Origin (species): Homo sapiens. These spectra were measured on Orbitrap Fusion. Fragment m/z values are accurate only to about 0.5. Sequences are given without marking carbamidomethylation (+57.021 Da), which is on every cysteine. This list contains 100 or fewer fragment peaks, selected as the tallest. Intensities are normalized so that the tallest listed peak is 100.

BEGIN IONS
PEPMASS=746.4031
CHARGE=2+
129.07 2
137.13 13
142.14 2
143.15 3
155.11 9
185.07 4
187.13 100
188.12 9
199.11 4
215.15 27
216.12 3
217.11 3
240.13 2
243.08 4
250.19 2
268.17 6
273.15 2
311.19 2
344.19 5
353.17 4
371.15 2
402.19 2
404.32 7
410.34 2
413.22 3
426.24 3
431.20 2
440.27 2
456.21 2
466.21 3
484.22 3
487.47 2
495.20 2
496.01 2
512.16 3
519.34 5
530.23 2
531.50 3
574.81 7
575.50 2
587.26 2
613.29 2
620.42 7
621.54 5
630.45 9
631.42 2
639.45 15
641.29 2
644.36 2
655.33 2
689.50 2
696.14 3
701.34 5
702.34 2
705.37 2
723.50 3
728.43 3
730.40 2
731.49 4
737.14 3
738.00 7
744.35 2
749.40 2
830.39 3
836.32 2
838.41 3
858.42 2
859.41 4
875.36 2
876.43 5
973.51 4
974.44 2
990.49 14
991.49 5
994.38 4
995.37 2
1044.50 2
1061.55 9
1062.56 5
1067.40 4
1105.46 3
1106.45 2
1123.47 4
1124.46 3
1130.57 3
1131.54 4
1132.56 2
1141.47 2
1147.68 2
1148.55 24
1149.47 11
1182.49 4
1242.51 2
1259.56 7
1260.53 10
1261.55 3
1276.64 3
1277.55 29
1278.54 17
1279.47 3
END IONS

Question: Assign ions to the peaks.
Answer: 155.11 -> y1, 268.17 -> y2, 404.32 -> y3, 519.34 -> y4, 620.42 -> y5, 876.43 -> y7, 990.49 -> y8, 1061.55 -> y9, 1148.55 -> y10, 574.81 -> y10^2, 1277.55 -> y11, 639.45 -> y11^2, 215.15 -> b2, 344.19 -> b3, 431.20 -> b4, 744.35 -> b7, 137.13 -> y1-18, 250.19 -> y2-18, 730.40 -> y6-18, 731.49 -> y6-17, 1130.57 -> y10-18, 1131.54 -> y10-17, 1259.56 -> y11-18, 1260.53 -> y11-17, 630.45 -> y11-18^2, 413.22 -> b4-18, 484.22 -> b5-18, 187.13 -> a2, 991.49 -> y8 iso1, 1062.56 -> y9 iso1, 1132.56 -> y10-17 iso1, 1149.47 -> y10 iso1, 1261.55 -> y11-17 iso1, 1278.54 -> y11 iso1

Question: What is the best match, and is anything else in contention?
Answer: TIESANQQTDK[+8.0142]LK[+8.0142] (secure)

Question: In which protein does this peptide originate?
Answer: Signal recognition particle subunit SRP72 (SRP72, O76094), residues 100 to 112.

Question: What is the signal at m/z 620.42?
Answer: The annotation at m/z 620.42 is y5, which stands for the last 5 residues (TDKLK), charge 1+.